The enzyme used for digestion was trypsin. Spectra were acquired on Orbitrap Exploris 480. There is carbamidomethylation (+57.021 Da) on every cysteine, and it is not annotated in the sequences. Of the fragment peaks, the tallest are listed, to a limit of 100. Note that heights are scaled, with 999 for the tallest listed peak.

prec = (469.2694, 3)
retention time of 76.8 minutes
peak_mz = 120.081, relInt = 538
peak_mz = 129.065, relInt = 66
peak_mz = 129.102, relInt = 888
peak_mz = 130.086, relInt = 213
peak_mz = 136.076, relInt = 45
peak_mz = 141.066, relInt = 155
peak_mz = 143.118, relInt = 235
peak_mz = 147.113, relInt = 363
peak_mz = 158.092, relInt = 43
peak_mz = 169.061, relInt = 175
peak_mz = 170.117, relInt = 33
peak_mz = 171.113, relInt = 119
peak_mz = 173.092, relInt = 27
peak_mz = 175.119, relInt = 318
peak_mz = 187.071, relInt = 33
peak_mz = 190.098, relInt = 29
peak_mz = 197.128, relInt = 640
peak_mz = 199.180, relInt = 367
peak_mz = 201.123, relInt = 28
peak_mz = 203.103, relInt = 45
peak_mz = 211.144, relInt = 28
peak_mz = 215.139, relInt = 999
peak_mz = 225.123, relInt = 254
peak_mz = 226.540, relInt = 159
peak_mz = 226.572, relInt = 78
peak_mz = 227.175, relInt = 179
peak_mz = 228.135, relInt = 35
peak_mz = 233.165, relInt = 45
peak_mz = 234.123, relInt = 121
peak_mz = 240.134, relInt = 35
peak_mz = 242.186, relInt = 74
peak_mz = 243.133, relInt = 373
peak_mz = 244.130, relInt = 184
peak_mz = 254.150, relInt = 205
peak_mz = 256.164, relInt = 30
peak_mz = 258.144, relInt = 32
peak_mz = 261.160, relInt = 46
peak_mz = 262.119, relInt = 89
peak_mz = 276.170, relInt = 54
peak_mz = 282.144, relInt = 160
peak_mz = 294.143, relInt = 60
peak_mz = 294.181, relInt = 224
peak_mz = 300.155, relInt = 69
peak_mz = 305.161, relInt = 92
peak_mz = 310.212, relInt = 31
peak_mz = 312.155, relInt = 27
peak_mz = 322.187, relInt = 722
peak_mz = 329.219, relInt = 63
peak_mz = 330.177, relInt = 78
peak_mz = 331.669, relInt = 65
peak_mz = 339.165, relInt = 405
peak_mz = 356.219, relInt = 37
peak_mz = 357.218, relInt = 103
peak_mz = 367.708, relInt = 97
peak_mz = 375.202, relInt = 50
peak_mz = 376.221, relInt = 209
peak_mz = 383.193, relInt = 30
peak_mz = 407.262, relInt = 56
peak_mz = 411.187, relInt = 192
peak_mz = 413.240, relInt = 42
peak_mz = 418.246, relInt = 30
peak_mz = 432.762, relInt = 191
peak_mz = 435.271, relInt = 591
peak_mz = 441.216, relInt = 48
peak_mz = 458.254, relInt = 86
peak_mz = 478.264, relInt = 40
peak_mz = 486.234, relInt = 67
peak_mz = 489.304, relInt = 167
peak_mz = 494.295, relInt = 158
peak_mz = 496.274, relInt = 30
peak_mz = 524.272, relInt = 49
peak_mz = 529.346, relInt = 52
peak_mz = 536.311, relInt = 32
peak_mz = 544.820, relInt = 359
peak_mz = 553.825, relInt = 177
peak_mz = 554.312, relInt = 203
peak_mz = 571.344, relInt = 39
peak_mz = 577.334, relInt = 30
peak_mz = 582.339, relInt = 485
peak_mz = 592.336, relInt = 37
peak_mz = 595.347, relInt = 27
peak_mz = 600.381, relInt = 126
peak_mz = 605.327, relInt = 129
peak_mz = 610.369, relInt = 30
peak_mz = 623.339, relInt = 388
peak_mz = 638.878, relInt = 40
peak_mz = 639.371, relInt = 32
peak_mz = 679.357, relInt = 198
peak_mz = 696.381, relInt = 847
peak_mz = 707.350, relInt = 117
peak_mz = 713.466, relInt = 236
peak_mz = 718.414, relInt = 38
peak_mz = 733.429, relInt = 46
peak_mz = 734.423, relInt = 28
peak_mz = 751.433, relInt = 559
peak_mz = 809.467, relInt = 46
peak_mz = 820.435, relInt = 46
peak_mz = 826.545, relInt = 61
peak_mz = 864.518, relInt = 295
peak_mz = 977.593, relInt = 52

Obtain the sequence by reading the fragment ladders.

With a charge of 3+, the precursor at m/z 469.2694 amounts to 1404.786 Da as a neutral molecule.

The y series is read from the C-terminus and starts from water plus a proton (19.018):
y1 147.113: +128.095 = K
y2 294.181: +147.068 = F
y3 407.262: +113.081 = L/I
y4 494.295: +87.033 = S
y5 623.339: +129.044 = E
y6 751.433: +128.094 = K
y7 864.518: +113.085 = L/I
y8 977.593: +113.075 = L/I
Final y -> MH+: 428.20 = residues left unassigned

b series (read from the N-terminus; start 1.007, a proton):
b 187.071: +186.064 = a gap (could be W, or A + D, or E + G, in either order)
b 300.155: +113.084 = L/I

Across the two ladders, b 300.155 to the complement of y 977.593: 129.05 = E

Together the steps give [gap 186.064]LELLKESLFK, with each open stretch written as its mass. Leu and Ile weigh the same, so both are written L.

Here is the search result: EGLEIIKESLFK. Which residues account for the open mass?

186.064 Da is EG, whose residues add up to 186.064.
Total: 1404.786 Da calculated, 1404.786 Da from the precursor.

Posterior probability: 99%
Peak assignments:
  129.102 y1-H2O
  751.433 y6
  120.081 F immonium
  623.339 y5
  147.113 y1
  544.820 y9-H2O^2
  864.518 y7
  294.181 y2
  130.086 y1-NH3
  376.221 y6^2
  411.187 b4-H2O
  432.762 y7^2
  553.825 y9^2
  169.061 b2-H2O
  489.304 y8^2
  282.144 b3-H2O
  494.295 y4
  605.327 y5-H2O
  367.708 y6-NH3^2
  300.155 b3
  407.262 y3
  276.170 y2-H2O
  977.593 y8
  524.272 b5-H2O
  733.429 y6-H2O
  413.240 internal GLEI
  638.878 y11^2
  356.219 internal LEI
  187.071 b2
  610.369 y10^2
Looks chimeric with: ELNFIFR/2 at m/z 469.76, with y1 175.119, b2 243.133, y2 322.187, y3 435.271, y4 582.339, y5 696.381, y6 809.467